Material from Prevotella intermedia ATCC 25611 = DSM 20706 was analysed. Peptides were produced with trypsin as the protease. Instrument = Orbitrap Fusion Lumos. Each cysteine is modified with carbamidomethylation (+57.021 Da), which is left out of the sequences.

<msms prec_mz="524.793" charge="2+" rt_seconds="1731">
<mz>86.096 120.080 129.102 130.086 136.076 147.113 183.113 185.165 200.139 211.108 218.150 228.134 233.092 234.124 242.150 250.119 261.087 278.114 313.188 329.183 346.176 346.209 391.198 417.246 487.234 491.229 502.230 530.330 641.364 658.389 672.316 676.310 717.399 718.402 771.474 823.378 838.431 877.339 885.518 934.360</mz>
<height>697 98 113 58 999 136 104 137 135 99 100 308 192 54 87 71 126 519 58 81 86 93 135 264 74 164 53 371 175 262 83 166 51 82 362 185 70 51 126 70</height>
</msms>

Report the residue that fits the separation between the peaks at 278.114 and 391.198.
Subtraction gives 113.084, which matches the residue mass of leucine or isoleucine (L/I) (113.084).

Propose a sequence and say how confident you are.
YNLQLAQAK
Est. probability: 0.99
Other possibilities: none close

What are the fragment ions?
86.096 L/I immonium; 129.102 y1-H2O; 130.086 y1-NH3; 136.076 Y immonium; 147.113 y1; 200.139 y2-H2O; 218.150 y2; 228.134 int NL; 242.150 int LQ; 250.119 a2; 261.087 b2-NH3; 278.114 b2; 313.188 int QLA; 329.183 y3-NH3; 346.209 y3; 391.198 b3; 417.246 y4; 502.230 b4-NH3; 530.330 y5; 641.364 y6-NH3; 658.389 y6; 771.474 y7; 885.518 y8

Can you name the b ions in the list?
b2 and b3.

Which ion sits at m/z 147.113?
The peak at m/z 147.113 is the ion y1, which here means the last residue (K), charge 1+.

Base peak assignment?
The peak at m/z 136.076 comes from Y immonium, that is, the immonium ion of tyrosine.